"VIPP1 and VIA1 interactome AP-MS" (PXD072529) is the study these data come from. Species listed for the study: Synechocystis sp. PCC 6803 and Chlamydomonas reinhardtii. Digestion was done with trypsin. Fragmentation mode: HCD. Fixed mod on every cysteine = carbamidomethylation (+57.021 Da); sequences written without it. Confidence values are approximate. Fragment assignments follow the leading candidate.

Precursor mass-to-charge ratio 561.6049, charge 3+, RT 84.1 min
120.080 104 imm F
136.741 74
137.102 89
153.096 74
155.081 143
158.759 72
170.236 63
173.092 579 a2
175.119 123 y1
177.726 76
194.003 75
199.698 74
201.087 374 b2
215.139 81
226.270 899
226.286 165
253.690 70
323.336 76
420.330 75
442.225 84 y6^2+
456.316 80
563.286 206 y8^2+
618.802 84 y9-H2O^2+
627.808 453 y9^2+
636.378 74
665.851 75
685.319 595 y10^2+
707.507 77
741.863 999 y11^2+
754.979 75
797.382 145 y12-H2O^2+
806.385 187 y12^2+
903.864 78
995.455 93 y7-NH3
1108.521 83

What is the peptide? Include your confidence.
- AELDELEREEFFR [0.99]

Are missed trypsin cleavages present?
1 missed: after R8.

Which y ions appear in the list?
y1, y6, y8, y9, y10, y11 and y12.

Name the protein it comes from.
Uncharacterized protein (CHLRE_09g405050v5, A0A2K3DCJ3, Chlamydomonas reinhardtii), residues 191 to 203.

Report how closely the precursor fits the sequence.
Using the theoretical m/z of 561.6055, one obtains an error of -1.1 ppm.